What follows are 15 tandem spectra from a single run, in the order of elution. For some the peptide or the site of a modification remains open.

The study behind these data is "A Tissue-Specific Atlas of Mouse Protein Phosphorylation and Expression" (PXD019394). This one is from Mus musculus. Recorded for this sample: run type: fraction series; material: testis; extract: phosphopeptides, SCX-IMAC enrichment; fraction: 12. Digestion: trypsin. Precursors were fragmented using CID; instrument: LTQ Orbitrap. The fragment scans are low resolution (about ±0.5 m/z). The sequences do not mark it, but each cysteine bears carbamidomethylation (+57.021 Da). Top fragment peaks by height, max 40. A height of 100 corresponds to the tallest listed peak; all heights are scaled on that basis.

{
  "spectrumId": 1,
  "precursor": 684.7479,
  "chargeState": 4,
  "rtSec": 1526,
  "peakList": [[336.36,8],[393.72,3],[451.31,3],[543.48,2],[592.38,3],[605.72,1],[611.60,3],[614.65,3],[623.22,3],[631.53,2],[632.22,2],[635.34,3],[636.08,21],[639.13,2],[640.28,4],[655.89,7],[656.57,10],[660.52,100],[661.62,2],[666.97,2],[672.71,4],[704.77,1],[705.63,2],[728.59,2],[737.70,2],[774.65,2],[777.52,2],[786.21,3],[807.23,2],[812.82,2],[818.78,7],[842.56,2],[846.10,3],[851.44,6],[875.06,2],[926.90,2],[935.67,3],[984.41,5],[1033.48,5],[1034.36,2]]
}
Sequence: IADEGHPRNS(ph)NS(ph)DS(ph)DDDERPNR (0.75); alternatively another sequence or form (0.25)
Observed mass: 2734.962 Da
Fragment ions:
ion	m/z
y5^2	336.36
y6	786.21
y6^2	393.72
y7^2	451.31
y9^2	592.38
b6	623.22
b11^2	636.08
b17^2	1033.48
y9-H3PO4^2	543.48
b16-H3PO4^2	926.90
b17-H3PO4^2	984.41
b17-H3PO4^3	656.57
precursor-H3PO4^4	660.52

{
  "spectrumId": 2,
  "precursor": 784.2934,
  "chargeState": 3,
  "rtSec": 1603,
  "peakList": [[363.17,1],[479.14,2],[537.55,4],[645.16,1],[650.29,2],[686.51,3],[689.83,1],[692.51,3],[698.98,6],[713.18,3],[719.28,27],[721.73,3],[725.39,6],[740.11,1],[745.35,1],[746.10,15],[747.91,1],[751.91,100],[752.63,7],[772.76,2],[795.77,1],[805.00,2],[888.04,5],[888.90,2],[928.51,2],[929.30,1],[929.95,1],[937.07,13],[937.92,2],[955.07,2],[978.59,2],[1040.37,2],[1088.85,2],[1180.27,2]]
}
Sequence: HCT(ph)PS(ph)PDRS(ph)PELSSNRDR (0.80); alternatively another sequence or form (0.20)
Observed mass: 2349.858 Da
Fragment ions:
ion	m/z
y9^2	537.55
y11^2	698.98
y13^2	805.00
y15^2	937.07
b7	955.07
b11^2	752.63
y16-H3PO4^2	978.59
b5-H3PO4	645.16
b9-H3PO4	1180.27
precursor-H3PO4^3	751.91

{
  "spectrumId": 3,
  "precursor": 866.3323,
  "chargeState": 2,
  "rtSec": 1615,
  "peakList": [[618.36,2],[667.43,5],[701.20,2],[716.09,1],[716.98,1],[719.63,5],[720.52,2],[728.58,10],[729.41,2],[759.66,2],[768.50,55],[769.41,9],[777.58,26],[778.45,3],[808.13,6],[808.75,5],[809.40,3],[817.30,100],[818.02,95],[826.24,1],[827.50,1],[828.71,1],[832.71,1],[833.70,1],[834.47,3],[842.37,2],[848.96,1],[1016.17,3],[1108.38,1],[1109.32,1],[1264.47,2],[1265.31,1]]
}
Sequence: YHS(ph)RS(ph)RS(ph)PQAFR (0.65); alternatively Y(ph)HSRS(ph)RS(ph)PQAFR (0.10); alternatively another sequence or form (0.25)
The peaks do not settle the modification site.
Observed mass: 1730.650 Da
Fragment ions (top candidate):
ion	m/z
y5	618.36
y10-H3PO4^2	667.43
b7-H3PO4	1016.17
precursor-H3PO4^2	817.30

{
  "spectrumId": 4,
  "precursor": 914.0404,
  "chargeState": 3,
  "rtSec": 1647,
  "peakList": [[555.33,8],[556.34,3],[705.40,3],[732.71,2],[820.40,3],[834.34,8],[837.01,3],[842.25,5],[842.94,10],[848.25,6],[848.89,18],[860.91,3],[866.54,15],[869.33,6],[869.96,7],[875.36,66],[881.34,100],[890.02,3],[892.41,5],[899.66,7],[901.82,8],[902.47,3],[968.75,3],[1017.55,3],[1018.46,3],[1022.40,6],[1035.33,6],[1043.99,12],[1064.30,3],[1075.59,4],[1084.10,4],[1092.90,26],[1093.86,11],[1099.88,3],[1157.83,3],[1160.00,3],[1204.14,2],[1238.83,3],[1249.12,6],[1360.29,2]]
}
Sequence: KNLAKPGVTS(ph)TSDS(ph)EDEDDQEGEK as its M+1 isotope (0.25); alternatively KNLAKPGVTS(ph)TS(ph)DSEDEDDQEGEK as its M+1 isotope (0.15); alternatively KNLAKPGVTSTS(ph)DS(ph)EDEDDQEGEK as its M+1 isotope (0.10); alternatively KNLAKPGVTST(ph)SDS(ph)EDEDDQEGEK as its M+1 isotope (0.10); alternatively another sequence or form (0.40)
The peaks do not settle the modification site.
Observed mass: 2739.099 Da (M+1 peak)
Fragment ions (top candidate):
ion	m/z
y6	705.40
y7	820.40
y9	1064.30
y19^2	1092.90
y22^2	1249.12
b5	555.33
b19^2	1075.59
b21^2	1204.14
y13-H3PO4^2	732.71
y19-H3PO4^2	1043.99
precursor-H3PO4^3	881.34
b5 M+1	556.34

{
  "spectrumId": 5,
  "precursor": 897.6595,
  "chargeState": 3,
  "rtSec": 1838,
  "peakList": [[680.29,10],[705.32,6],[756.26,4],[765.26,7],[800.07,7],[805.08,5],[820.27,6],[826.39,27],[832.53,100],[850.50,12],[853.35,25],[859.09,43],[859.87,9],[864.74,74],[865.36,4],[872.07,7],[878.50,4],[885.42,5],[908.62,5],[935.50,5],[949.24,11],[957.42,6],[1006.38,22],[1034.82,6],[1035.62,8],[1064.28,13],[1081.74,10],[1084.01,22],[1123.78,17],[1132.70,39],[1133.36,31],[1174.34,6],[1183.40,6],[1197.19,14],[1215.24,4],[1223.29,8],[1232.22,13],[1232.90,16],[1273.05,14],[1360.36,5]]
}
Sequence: NLAKPGVTS(ph)TS(ph)DS(ph)EDEDDQEGEK (0.25); alternatively NLAKPGVTST(ph)S(ph)DS(ph)EDEDDQEGEK (0.15); alternatively NLAKPGVT(ph)STS(ph)DS(ph)EDEDDQEGEK (0.10); alternatively NLAKPGVTS(ph)T(ph)S(ph)DSEDEDDQEGEK (0.10); alternatively another sequence or form (0.40)
The peaks do not settle the modification site.
Observed mass: 2689.957 Da
Fragment ions (top candidate):
ion	m/z
y6	705.32
y7	820.27
y8	949.24
y9	1064.28
y11	1360.36
y16^2	1006.38
y19^2	1132.70
y20^2	1197.19
y21^2	1232.90
b7	680.29
b22^2	1273.05
y16-H3PO4^2	957.42
y18-H3PO4^2	1035.62
y19-H2O^2	1123.78
y21-H3PO4^2	1183.40
b9-H3PO4	850.50
b14-H3PO4^2	765.26
y19-H3PO4^2 or y18^2	1084.01
precursor-H3PO4^3	864.74

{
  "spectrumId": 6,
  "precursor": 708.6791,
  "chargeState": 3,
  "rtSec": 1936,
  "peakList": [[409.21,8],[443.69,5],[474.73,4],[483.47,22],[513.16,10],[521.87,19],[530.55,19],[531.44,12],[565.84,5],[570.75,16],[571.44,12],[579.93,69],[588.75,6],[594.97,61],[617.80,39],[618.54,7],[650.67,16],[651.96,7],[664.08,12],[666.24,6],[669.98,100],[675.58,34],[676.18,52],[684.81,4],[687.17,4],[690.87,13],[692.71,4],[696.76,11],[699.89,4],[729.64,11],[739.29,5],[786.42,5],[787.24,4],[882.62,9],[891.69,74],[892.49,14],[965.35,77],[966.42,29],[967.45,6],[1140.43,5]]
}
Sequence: SSS(ph)PLNHQKVPETQVYTK as its M+1 isotope (0.40); alternatively S(ph)SSPLNHQKVPETQVYTK as its M+1 isotope (0.20); alternatively SS(ph)SPLNHQKVPETQVYTK as its M+1 isotope (0.10); alternatively another sequence or form (0.30)
The peaks do not settle the modification site.
Observed mass: 2123.015 Da (M+1 peak)
Fragment ions (top candidate):
ion	m/z
y6	739.29
y8	965.35
y8^2	483.47
y12^2	729.64
y15^2	891.69
y15^3	594.97
y16^3	650.67
b6	666.24
b9^2	530.55
b10^2	579.93
b12^2	692.71
y11-H2O^2	651.96
y15-H2O^2	882.62
y16-H3PO4^3	617.80
b10-H2O	1140.43
b10-H2O^2	570.75
precursor-H3PO4^3	676.18
y8 M+1	966.42

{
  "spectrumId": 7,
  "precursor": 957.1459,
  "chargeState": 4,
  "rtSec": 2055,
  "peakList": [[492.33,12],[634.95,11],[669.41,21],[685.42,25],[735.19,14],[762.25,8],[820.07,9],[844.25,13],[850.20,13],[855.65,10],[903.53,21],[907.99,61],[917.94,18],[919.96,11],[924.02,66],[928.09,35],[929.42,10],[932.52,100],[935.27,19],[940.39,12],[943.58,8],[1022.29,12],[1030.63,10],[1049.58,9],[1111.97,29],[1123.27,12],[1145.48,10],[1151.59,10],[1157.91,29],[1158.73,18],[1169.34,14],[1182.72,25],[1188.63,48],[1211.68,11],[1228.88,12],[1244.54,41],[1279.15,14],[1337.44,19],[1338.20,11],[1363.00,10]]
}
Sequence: RLSESSALKQPATPTAAES(ph)S(ph)EGEGEEGDDGGETESR as its M+1 isotope (0.60); alternatively another sequence or form (0.40)
Observed mass: 3824.554 Da (M+1 peak)
Fragment ions:
ion	m/z
y7	735.19
y8	850.20
y10	1022.29
y13	1337.44
y15^2	762.25
y23^2	1228.88
y24^2	1279.15
y26^2	1363.00
b8	844.25
b12^2	634.95
b13^2	685.42
b16^2	820.07
b18^2	919.96
b21^2	1151.59
b23^2	1244.54
b26^3	935.27
b32^3	1111.97
b33^3	1145.48
b34^3	1188.63
b19^3 or y13^2	669.41
precursor-H3PO4^4	932.52

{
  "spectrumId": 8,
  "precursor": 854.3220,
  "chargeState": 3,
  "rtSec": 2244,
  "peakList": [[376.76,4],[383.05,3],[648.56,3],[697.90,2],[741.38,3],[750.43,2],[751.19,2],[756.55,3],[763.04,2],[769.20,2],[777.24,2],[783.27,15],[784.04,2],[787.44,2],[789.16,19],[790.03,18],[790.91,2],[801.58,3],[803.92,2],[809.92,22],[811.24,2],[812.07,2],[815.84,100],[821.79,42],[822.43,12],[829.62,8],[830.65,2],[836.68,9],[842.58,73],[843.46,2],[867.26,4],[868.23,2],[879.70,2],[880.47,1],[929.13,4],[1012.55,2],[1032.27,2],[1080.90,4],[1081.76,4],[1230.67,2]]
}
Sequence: ERDHS(ph)PT(ph)PSVFNS(ph)DEERYR (0.55); alternatively ERDHS(ph)PTPS(ph)VFNS(ph)DEERYR (0.15); alternatively ERDHS(ph)PT(ph)PS(ph)VFNSDEERYR (0.15); alternatively ERDHS(ph)PT(ph)PSVFNSDEERY(ph)R (0.05)
The peaks do not settle the modification site.
Organism: Mus musculus | Observed mass: 2559.944 Da
Fragment ions (top candidate):
ion	m/z
y5^2	376.76
y6	867.26
y10^2	697.90
y14^2	929.13
y16^2	1080.90
y16-H3PO4^2	1032.27
b3-H2O	383.05
precursor-H3PO4^3	821.79
y6 M+1	868.23

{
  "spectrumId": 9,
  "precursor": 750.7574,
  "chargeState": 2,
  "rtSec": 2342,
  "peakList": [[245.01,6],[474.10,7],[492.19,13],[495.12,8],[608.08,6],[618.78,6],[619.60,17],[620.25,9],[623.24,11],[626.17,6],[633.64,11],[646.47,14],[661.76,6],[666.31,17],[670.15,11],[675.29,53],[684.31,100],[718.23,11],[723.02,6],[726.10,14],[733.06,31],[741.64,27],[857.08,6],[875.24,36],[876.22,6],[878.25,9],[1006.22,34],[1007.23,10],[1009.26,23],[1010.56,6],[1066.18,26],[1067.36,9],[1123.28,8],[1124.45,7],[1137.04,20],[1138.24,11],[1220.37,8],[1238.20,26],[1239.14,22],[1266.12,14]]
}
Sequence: FSEMMDHMGGDED (0.99)
Calculated mass: 1499.5003 Da | Organism: Mus musculus | Observed mass: 1499.500 Da
Fragment ions:
ion	m/z
y5	492.19
y6	623.24
y8	875.24
y9	1006.22
y10	1137.04
y11	1266.12
y11^2	633.64
b4	495.12
b5	626.17
b7	878.25
b8	1009.26
b9	1066.18
b10	1123.28
b11	1238.20
b11^2	619.60
b12^2	684.31
y2-H2O	245.01
y5-H2O	474.10
y8-H2O	857.08
b5-H2O	608.08
b6-H2O	723.02
b11-H2O	1220.37
b12-H2O^2	675.29
precursor-H2O^2	741.64
y8 M+1	876.22
y9 M+1	1007.23
b9 M+1	1067.36
b10 M+1	1124.45
y10 M+1	1138.24
b11 M+1	1239.14

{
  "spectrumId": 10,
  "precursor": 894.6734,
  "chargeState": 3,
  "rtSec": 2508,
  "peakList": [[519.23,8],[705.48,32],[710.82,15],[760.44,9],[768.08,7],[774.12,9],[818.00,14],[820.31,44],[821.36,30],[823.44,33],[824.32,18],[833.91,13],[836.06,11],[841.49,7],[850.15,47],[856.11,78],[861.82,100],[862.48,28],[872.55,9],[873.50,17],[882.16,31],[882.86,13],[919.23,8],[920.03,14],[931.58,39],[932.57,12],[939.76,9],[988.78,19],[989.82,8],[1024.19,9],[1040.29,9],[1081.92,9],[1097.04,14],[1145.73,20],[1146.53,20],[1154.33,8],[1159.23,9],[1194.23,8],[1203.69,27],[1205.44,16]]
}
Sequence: KVHPFEDS(ph)DSS(ph)EDEVDWQDTR as its M+1 isotope (0.35); alternatively KVHPFEDS(ph)DS(ph)SEDEVDWQDTR as its M+1 isotope (0.35); alternatively KVHPFEDSDS(ph)S(ph)EDEVDWQDTR as its M+1 isotope (0.25)
The peaks do not settle the modification site.
Organism: Mus musculus | Observed mass: 2680.998 Da (M+1 peak)
Fragment ions (top candidate):
ion	m/z
y5	705.48
y6	820.31
y7	919.23
y12^2	774.12
y18^2	1159.23
b15^2	931.58
b16^2	988.78
b17^2	1081.92
b19^2	1203.69
b12-H3PO4^2	710.82
b13-H3PO4^2	768.08
b16-H3PO4^2	939.76
b18-H3PO4^2	1097.04
b19-H3PO4^2	1154.33
b14^2 or b15-H3PO4^2	882.16
b20-H3PO4^2 or b10-NH3	1205.44
precursor-H3PO4^3	861.82
y6 M+1	821.36

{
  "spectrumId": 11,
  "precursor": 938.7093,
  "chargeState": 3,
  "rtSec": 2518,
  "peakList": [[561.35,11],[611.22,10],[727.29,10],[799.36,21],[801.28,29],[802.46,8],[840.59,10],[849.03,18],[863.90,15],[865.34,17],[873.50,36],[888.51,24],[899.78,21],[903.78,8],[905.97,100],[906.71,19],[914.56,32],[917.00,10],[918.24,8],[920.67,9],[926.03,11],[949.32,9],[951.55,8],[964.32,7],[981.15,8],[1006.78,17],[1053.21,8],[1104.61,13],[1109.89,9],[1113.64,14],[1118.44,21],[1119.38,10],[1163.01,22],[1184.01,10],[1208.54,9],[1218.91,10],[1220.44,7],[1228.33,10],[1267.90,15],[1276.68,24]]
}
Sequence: NRKPDYS(ph)SS(ph)EEELDDSPDVLDSR as its M+1 isotope (0.25); alternatively NRKPDYS(ph)S(ph)SEEELDDSPDVLDSR as its M+1 isotope (0.25); alternatively NRKPDYSS(ph)S(ph)EEELDDSPDVLDSR as its M+1 isotope (0.25); alternatively NRKPDY(ph)S(ph)SSEEELDDSPDVLDSR as its M+1 isotope (0.05); alternatively another sequence or form (0.20)
The peaks do not settle the modification site.
Observed mass: 2813.106 Da (M+1 peak)
Fragment ions (top candidate):
ion	m/z
y7	801.28
y8	888.51
y10	1118.44
b5	611.22
b11^2	727.29
b20^2	1218.91
b21^2	1276.68
y18-H3PO4^2	1053.21
b13-H3PO4^2	799.36
b15-H3PO4^2	914.56
b19-H3PO4^2	1113.64
b16^2 or b17-H3PO4^2	1006.78
precursor-H3PO4^3	905.97
y7 M+1	802.46
y10 M+1	1119.38

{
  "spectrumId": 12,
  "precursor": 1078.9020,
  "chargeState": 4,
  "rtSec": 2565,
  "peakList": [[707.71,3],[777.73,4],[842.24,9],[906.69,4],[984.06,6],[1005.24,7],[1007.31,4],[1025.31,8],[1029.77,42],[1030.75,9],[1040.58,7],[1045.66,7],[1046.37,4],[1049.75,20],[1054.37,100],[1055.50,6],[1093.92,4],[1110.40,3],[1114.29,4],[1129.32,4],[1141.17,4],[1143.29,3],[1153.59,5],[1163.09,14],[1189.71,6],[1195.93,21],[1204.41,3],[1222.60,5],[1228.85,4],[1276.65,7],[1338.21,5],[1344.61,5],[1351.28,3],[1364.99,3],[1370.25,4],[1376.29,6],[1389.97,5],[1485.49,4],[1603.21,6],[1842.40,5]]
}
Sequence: MAGQEIPEEGREVEEFS(ph)EEEDADDS(ph)DDSEAEKQS(ph)QK (0.10); alternatively MAGQEIPEEGREVEEFS(ph)EEEDADDS(ph)DDS(ph)EAEKQSQK (0.10); alternatively MAGQEIPEEGREVEEFS(ph)EEEDADDSDDS(ph)EAEKQS(ph)QK (0.05); alternatively another sequence or form (0.75)
The peaks do not settle the modification site.
Observed mass: 4311.579 Da
Fragment ions (top candidate):
ion	m/z
y9	1114.29
y11	1344.61
y30^2	1842.40
y30-H3PO4^3	1195.93
precursor-H3PO4^4	1054.37

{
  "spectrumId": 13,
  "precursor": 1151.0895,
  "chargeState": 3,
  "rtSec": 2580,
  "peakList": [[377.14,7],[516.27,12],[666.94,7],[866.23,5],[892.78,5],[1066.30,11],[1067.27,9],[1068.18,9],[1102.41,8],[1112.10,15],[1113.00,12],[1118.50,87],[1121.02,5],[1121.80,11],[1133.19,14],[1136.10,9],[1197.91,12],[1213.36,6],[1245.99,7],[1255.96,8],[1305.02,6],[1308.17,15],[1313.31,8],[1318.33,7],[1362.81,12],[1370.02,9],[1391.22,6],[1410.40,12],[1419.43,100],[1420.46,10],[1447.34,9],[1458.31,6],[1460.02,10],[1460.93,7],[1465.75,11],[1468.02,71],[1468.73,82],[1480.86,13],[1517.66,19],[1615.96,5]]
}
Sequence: SAEEVPDDVDMEGNKES(ph)DDS(ph)DEEYDLTEK as its M+1 isotope (0.40); alternatively SAEEVPDDVDMEGNKES(ph)DDSDEEY(ph)DLTEK as its M+1 isotope (0.25); alternatively SAEEVPDDVDMEGNKES(ph)DDSDEEYDLT(ph)EK as its M+1 isotope (0.10); alternatively SAEEVPDDVDMEGNKESDDS(ph)DEEY(ph)DLTEK as its M+1 isotope (0.05); alternatively another sequence or form (0.20)
The peaks do not settle the modification site.
Observed mass: 3450.247 Da (M+1 peak)
Fragment ions (top candidate):
ion	m/z
y3	377.14
y19^2	1197.91
y23^2	1419.43
y24^2	1468.02
y25^2	1517.66
y28^3	1121.80
b5	516.27
b21^2	1213.36
b25^2	1480.86
y20-H2O^2	1245.99
y21-H3PO4^2	1255.96
y22-H3PO4^2	1313.31
y23-H2O^2	1410.40
precursor-H3PO4^3	1118.50

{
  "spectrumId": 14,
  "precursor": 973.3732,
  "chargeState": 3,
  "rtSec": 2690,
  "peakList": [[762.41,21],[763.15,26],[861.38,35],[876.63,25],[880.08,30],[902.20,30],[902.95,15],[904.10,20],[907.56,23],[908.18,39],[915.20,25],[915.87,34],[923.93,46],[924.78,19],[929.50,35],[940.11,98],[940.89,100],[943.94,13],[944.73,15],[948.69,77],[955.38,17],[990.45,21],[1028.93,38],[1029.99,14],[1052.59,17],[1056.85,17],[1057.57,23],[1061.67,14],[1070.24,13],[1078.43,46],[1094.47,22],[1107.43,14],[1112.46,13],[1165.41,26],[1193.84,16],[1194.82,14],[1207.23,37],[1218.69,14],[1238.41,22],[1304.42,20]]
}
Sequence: RMYLEDDELS(ph)NS(ph)NEAEVEEAEER as its M+1 isotope (0.90); alternatively RMYLEDDELS(ph)N(deam)S(ph)NEAEVEEAEER (0.05)
The extra dalton could be deamidation or an isotope peak.
Calculated mass: 2916.1046 Da | Organism: Mus musculus | Observed mass: 2917.098 Da (M+1 peak)
Fragment ions (top candidate):
ion	m/z
y6	762.41
y7	861.38
y8	990.45
b8	1052.59
b9	1165.41
b16^2	1028.93
b17^2	1078.43
b19^2	1207.23
b14-H3PO4^2	880.08
b15-H2O^2	955.38
y11 or a10	1304.42

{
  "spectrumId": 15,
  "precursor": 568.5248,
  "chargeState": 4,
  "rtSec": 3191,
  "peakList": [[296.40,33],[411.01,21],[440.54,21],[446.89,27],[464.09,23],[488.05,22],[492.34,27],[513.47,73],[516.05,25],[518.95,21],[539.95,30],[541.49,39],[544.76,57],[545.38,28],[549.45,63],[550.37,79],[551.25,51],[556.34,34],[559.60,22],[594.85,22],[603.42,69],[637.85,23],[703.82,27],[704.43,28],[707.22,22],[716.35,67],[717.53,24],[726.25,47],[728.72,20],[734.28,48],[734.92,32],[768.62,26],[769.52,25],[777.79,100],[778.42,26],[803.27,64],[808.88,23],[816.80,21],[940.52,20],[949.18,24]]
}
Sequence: ARS(ph)NENLDKIDMSLDDIIK as its M+1 isotope (0.90)
Calculated mass: 2269.0661 Da | Organism: Mus musculus | Observed mass: 2270.070 Da (M+1 peak)
Fragment ions:
ion	m/z
y4	488.05
y5	603.42
y6	716.35
y7	803.27
y12^2	703.82
y14^2	816.80
b12^2	734.28
b13^2	777.79
b13^3	518.95
b16^2	949.18
b13-H3PO4^2	728.72
b16-H2O^2	940.52
y6 M+1	717.53